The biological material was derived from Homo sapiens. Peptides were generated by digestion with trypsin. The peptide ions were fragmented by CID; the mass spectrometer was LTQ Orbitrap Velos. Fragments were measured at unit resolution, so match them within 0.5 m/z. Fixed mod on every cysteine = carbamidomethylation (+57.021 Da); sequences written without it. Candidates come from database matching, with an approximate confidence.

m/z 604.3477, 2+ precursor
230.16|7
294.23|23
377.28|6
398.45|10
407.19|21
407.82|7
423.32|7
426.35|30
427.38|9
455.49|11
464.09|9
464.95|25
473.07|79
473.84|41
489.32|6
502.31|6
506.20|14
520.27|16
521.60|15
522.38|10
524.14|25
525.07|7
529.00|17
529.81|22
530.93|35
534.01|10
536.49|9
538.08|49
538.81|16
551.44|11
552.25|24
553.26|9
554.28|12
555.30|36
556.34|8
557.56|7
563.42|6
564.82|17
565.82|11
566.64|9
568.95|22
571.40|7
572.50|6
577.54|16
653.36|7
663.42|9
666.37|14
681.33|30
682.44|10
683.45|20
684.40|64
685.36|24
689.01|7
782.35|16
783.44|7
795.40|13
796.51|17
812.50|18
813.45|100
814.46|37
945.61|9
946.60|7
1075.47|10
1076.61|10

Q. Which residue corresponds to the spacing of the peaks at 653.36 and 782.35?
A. A residue mass of 129.04, that of glutamate (E), matches the observed gap of 128.99.

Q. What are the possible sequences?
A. FDK[+4.0251]EEEIR[+6.0201]K[+4.0251] (very high, 99%)

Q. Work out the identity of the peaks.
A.
y6 813.45
y7(2+) 473.07
y5 684.40
y6 13C 814.46
y4 555.30
y8(2+) 530.93
y3 426.35
b4 524.14
y5 13C 685.36
y6(2+) 407.19
b6 782.35
b4-18 506.20
y5-18 666.37
y6-18 795.40
y3 13C 427.38
y7 945.61
y4 13C 556.34
b6 13C 783.44
b4 13C 525.07
y7 13C 946.60
b5 653.36
b3-18 377.28

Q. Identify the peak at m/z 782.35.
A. Peak m/z 782.35 -> b6: the first 6 residues (FDKEEE), charge 1+.